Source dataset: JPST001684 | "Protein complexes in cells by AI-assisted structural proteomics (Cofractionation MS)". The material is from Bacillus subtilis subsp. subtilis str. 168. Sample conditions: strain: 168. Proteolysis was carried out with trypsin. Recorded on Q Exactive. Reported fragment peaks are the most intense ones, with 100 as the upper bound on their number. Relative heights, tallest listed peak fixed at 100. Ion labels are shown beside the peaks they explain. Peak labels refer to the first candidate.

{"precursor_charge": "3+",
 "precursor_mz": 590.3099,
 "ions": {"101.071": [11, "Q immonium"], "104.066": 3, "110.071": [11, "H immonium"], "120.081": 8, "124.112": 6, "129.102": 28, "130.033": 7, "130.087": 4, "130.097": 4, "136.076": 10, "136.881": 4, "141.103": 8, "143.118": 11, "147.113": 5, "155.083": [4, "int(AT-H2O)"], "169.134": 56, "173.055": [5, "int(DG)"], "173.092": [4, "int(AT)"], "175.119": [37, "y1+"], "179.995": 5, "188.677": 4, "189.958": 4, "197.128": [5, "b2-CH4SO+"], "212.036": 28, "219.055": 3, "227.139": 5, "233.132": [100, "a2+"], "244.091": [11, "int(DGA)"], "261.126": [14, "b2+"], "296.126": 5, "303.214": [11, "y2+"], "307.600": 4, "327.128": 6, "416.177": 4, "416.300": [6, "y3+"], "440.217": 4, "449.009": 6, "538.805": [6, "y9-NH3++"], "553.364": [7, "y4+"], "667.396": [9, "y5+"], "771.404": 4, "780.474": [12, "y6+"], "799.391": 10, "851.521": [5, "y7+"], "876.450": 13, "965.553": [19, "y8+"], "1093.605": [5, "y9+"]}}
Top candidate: M[Oxidation]IDGATAQNALNHIKR
Confidence: near certain, 99%
Chemical formula: C73H125N25O24S
Cleavages seen: 10 of 15
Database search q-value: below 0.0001
Precursor neutral mass: 1767.908 Da
Residues whose order the peaks leave open: M1-I2, D3-A7